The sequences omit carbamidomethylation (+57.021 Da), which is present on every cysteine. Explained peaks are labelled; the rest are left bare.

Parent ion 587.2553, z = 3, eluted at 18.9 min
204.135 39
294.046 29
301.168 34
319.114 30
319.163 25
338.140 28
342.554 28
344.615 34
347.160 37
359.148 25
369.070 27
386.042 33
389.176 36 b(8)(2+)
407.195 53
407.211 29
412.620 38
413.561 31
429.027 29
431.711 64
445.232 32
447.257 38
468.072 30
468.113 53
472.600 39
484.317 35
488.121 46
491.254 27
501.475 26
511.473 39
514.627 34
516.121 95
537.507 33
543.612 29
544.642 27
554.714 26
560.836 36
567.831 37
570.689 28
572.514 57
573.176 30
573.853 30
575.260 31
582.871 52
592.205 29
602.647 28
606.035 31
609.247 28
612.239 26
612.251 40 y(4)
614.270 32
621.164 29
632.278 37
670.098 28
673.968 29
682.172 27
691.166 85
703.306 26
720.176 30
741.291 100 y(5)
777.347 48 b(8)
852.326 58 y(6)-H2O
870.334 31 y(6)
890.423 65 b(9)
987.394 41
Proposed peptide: PATHPSEGLEENYCR - strong
Modifications: only the fixed ones; Elemental formula: C73H110N22O27S; Monoisotopic mass: 1758.7631 Da; Precursor mass error: -10.8 ppm; Backbone bonds with an ion: 4 of 14; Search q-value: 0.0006; Measured neutral mass: 1758.744 Da; Order not shown by the fragments: P1-G8, N12-R15

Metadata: Sample details: organism: Macaca fascicularis; material: sperm. Proteolytic enzyme: trypsin. The measurements were made on timsTOF Pro.